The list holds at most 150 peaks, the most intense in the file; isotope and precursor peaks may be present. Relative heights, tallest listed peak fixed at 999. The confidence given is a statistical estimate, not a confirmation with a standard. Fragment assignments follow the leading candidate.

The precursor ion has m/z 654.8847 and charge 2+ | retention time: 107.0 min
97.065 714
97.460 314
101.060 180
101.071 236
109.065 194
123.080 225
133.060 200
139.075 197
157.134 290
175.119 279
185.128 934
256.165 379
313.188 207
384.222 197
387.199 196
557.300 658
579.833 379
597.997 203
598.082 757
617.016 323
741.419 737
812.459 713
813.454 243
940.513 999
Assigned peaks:
* 175.119 = y1
* 387.199 = y3
* 557.300 = y5
* 741.419 = y7
* 812.459 = y8
* 940.513 = y9
* 185.128 = b2
* 256.165 = b3
* 157.134 = a2
* 313.188 = int(ALQ)
* 384.222 = int(AALQ)
* 101.071 = immonium Q
Proposed peptide: LAALQAALGLPDR
Confidence in the match: almost certain, 99%
PTMs: none; Chemical formula: C58H101N17O17; Calculated monoisotopic mass: 1307.7561 Da; Error: -1.0 ppm; Explained intensity: 60%; Bond coverage: 8 of 12; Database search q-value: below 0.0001; Protein: Uncharacterized protein (CHLRE_03g200207v5, A0A2K3DZK6)

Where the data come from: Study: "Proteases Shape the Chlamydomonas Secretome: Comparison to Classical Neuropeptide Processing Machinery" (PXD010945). The sample material stems from Chlamydomonas reinhardtii. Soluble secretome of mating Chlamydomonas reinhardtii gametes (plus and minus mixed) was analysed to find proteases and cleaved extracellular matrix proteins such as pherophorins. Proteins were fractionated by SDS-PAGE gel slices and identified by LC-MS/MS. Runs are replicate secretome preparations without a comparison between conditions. Recorded for this sample: material: soluble secretome of mating gametes; extract: SDS-PAGE gel slice, tryptic digest. Enzyme: trypsin. Data were collected on Orbitrap Fusion.